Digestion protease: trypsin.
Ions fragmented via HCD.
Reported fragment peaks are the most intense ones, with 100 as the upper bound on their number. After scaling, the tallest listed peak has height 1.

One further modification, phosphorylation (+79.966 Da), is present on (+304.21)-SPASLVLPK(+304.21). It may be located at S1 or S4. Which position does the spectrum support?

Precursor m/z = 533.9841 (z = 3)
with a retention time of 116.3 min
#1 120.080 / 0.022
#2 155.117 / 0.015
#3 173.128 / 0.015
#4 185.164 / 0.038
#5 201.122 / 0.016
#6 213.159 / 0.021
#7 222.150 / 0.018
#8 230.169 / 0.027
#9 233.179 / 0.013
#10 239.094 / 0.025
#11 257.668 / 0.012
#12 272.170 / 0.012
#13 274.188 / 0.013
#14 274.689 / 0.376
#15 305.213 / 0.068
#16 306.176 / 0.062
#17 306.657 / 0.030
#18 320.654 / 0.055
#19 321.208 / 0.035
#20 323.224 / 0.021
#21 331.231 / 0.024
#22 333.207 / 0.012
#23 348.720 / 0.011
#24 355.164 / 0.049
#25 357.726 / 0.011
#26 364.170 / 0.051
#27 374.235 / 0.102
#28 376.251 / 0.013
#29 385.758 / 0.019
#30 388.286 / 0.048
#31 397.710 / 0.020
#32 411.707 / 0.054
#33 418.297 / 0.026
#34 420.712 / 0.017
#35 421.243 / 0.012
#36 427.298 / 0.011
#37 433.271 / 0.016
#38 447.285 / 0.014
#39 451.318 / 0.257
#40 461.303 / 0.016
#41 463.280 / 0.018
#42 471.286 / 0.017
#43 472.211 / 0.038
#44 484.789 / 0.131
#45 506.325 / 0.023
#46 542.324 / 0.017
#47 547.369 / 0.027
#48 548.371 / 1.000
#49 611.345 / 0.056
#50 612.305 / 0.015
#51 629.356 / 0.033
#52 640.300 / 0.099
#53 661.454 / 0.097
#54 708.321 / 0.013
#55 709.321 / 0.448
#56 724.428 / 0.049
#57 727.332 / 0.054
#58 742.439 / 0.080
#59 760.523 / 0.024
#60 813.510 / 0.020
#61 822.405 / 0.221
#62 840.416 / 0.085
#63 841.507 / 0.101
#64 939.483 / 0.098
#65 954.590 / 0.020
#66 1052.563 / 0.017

The residue carrying it is S1: (+304.21)-S(+79.97)PASLVLPK(+304.21). On the basis of b1 at 472.211 and b3 at 640.300, the site that fits is S1, not S4.

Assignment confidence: confident
Explained peaks: 548.37 [y2] | 709.32 [b4-18] | 274.69 [y2^2] | 451.32 [y1] | 822.41 [b5-18] | 841.51 [b6-98] | 640.30 [b3] | 939.48 [b6] | 661.45 [y3] | 840.42 [b5] | 742.44 [b5-98] | 305.21 [tag ion] | 727.33 [b4] | 185.16 [internal LV-28] | 472.21 [b1] | 629.36 [b4-98] | 331.23 [y3^2] | 760.52 [y4] | 213.16 [internal LV] | 954.59 [b7-98] | 1052.56 [b7] | 471.29 [b2-98] | 542.32 [b3-98] | 201.12 [internal SL] | 612.31 [a3] | 173.13 [internal SL-28]